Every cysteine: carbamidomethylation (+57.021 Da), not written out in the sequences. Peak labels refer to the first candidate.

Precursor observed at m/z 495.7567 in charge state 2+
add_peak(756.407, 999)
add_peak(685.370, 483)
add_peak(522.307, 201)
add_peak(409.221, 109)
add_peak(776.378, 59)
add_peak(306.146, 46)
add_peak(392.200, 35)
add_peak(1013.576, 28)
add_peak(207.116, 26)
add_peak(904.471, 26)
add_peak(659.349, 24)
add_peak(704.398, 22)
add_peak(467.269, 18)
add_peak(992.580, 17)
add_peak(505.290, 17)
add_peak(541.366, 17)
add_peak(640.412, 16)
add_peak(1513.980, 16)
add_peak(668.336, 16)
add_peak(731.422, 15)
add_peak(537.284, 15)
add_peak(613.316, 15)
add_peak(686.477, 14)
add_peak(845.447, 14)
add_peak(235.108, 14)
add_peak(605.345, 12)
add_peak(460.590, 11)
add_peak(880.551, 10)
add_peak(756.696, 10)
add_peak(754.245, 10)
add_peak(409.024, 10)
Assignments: 756.407 = y6, 685.370 = y5, 522.307 = y4, 409.221 = y3, 306.146 = b3, 207.116 = a2, 235.108 = b2
Suggested sequence: SFAYIYAR, 99%
Modified residues: none
Molecular formula: C48H67N11O12
Mass error: +1.8 ppm
Explained intensity: 81%
Neutral mass: 989.499 Da
Order taken from the database: S1-F2, Y6-R8

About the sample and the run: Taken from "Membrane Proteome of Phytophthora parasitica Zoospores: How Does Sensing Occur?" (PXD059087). The sample derives from Phytophthora nicotianae. The sample: material: zoospore flagella membrane fraction; time: zoospore stage; medium: V8 liquid medium, then 2% water agar for 7 days, zoospores released in water; extract: membrane-enriched (Mem-PER), SDS-PAGE gel band in-gel tryptic digest. The proteins had been digested by trypsin. MS used: timsTOF Pro.